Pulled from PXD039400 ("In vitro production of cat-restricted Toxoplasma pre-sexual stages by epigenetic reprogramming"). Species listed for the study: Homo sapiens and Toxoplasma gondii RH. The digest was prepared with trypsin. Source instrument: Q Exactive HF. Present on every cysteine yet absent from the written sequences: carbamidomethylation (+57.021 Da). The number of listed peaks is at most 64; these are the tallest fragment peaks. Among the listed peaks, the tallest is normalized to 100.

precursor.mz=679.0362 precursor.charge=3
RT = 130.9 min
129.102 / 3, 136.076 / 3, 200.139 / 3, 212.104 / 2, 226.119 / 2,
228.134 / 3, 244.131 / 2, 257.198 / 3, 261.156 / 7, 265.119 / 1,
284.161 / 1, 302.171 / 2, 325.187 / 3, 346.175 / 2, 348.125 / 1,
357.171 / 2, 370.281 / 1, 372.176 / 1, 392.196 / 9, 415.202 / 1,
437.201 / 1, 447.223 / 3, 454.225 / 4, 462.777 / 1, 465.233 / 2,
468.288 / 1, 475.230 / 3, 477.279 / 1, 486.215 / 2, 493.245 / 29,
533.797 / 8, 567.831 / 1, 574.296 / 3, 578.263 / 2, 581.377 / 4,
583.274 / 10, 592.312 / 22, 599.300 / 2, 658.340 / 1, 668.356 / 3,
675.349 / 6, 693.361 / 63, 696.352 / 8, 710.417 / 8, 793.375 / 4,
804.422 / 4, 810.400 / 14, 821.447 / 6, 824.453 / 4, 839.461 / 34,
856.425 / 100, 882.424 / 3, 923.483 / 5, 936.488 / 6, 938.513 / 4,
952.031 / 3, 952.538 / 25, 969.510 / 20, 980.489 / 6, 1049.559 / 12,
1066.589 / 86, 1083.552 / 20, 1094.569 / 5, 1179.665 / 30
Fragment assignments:
y7: 856.425
b9: 1066.589
y6: 693.361
b7: 839.461
b10: 1179.665
y4: 493.245
b8: 952.538
y5: 592.312
y9: 1083.552
y8: 969.510
b9-NH3: 1049.559
int. PNLEE: 583.274
y3: 392.196
b9²⁺: 533.797
b6: 710.417
int. PNLEEL: 696.352
y2: 261.156
b16-NH3²⁺: 936.488
b7-H2O: 821.447
y6-H2O: 675.349
b5: 581.377
imm(Y): 136.076
int. PNL: 325.187
b2²⁺: 129.102
int. NL: 228.134
b2: 257.198
int. NL-CO: 200.139
y4-H2O: 475.230
y5-H2O: 574.296
int. PN: 212.104
int. YTVT: 465.233
int. TVT: 302.171
y2-NH3: 244.131
int. TVT-H2O: 284.161
int. LEE: 372.176
int. YT: 265.119
b4: 468.288
Best candidate: KKPNLEELNIYTVTMNK
Match confidence: almost certain, 99%
Calculated monoisotopic mass: 2034.0820 Da
Error: +2.4 ppm
Bonds covered: 13 of 16
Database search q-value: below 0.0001
Source protein: SAG-related sequence SRS48E (TGVEG_296640, A0A125YYK7)
Location: 118-134
Organism: Toxoplasma gondii
Neutral mass: 2034.087 Da
Order not shown by the fragments: P3-N4, N16-K17